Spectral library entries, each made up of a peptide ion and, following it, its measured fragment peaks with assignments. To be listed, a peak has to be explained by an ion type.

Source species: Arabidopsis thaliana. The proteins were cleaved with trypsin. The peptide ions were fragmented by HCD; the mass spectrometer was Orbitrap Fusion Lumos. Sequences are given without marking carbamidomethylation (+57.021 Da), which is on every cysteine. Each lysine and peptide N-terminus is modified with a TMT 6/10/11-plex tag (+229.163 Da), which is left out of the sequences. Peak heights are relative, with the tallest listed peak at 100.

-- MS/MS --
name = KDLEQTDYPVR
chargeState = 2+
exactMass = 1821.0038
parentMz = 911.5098
         M/Z       height   assignment
--------------------------------------
     175.119           20         y(1)
     197.129            3      int. PV
     230.170           29      tag ion
     354.215           14     y(3)-NH3
     371.240            9         y(3)
     517.278            6     y(4)-NH3
     534.305          100         y(4)
     536.826            5       b(5)^2
     587.429            8         b(1)
     644.863           34       b(7)^2
     702.457           24         b(2)
     726.396           13       b(8)^2
     774.917            5       b(9)^2
     815.544            4         b(3)
     878.442            8         y(7)
     902.499            6 precursor-H2O^2
     944.582           10         b(4)
    1072.636            8         b(5)
    1120.566           21         y(9)
    1235.587            8        y(10)
    1288.716           73         b(7)
    1451.778            9         b(8)
Reliability: 0.99

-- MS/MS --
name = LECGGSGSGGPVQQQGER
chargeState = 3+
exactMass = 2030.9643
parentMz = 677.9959
         M/Z       height   assignment
--------------------------------------
     145.061            8      int. GS
     155.082           12      int. GP
     169.134           34   int. PV-CO
     175.119           39         y(1)
     184.072           11 int. GGS-H2O
     197.128            6      int. PV
     202.083            6     int. GGS
     212.103            7     int. GGP
     230.170           58      tag ion
     286.152           10     y(2)-H2O
     304.162            6         y(2)
     315.259            7         a(1)
     325.188            7     int. PVQ
     343.255           17         b(1)
     361.184           35         y(3)
     364.179           10   y(6)-H2O^2
     382.209            6    int. GPVQ
     471.245           16       y(8)^2
     472.218            8     y(4)-NH3
     472.298           27         b(2)
     489.242           36         y(4)
     600.276           13     y(5)-NH3
     604.335            7         a(3)
     617.302           61         y(5)
     632.330           21         b(3)
     689.350           26         b(4)
     727.350           10     y(6)-H2O
     728.336           26     y(6)-NH3
     745.362          100         y(6)
     805.410           16         a(6)
     815.396            7     b(6)-H2O
     833.405           37         b(6)
     844.429           33         y(7)
     890.426           36         b(7)
     924.452            6     y(8)-NH3
     941.482           63         y(8)
     949.459           14         a(8)
     959.450            5     b(8)-H2O
     977.460           20         b(8)
     998.504           24         y(9)
    1006.480            5         a(9)
    1016.469            8     b(9)-H2O
    1034.479           24         b(9)
    1055.523           37        y(10)
    1063.507           11        a(10)
    1073.494           13    b(10)-H2O
    1091.500           67        b(10)
    1142.563            9        y(11)
    1199.590           11        y(12)
Reliability: 0.99

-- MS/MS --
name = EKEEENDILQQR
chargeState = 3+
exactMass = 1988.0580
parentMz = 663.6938
         M/Z       height   assignment
--------------------------------------
     112.087            4    Imm-R-NH3
     175.119           19         y(1)
     230.170           41      tag ion
     286.151            4     y(2)-NH3
     303.177            3         y(2)
     359.213            3         b(1)
     423.261           10       b(3)^2
     487.782           12       b(4)^2
     552.304            9       b(5)^2
     609.327            5       b(6)^2
     657.405           29         y(5)
     657.691           10 precursor-H2O^3
     658.022           23 precursor-NH3^3
     666.839          100       b(7)^2
     723.381           29       b(8)^2
     772.431            4         y(6)
     779.923           17       b(9)^2
     815.935            7      y(11)^2
     843.951            7      b(10)^2
     886.477            9         y(7)
    1015.519            7         y(8)
    1144.559            5         y(9)
    1145.560            5       y(9)+i
Reliability: 0.99

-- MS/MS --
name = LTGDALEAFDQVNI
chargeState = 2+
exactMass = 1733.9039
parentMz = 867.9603
         M/Z       height   assignment
--------------------------------------
     120.081           35        Imm-F
     132.102            1         y(1)
     191.118            8   int. AF-CO
     201.087            3      int. EA
     214.119            7      int. VN
     219.113            8      int. AF
     228.134            5     y(2)-H2O
     229.119           12     y(2)-NH3
     230.170            7      tag ion
     235.108            4   int. FD-CO
     243.134            7      int. LE
     244.093           21      int. DQ
     246.145           12         y(2)
     263.103           15      int. FD
     314.172            2     int. ALE
     315.260            3         a(1)
     334.140           10     int. AFD
     343.162            5     int. DQV
     343.255            9         b(1)
     345.214            2         y(3)
     391.162           12     int. FDQ
     444.303            6         b(2)
     462.199            4    int. AFDQ
     463.184            3    int. EAFD
     501.325            3         b(3)
     616.352           45         b(4)
     659.394            3         a(5)
     687.389           96         b(5)
     772.478            8         a(6)
     782.463            2     b(6)-H2O
     800.473           81         b(6)
     901.521           11         a(7)
     911.505            1     b(7)-H2O
     929.516          100         b(7)
     972.558            5         a(8)
     982.542            5     b(8)-H2O
    1000.553           96         b(8)
    1119.627            7         a(9)
    1129.611            1     b(9)-H2O
    1147.621           16         b(9)
    1244.636            2    b(10)-H2O
    1262.648           38        b(10)
    1362.709            3        a(11)
    1390.706           14        b(11)
    1489.774            2        b(12)
Reliability: 0.99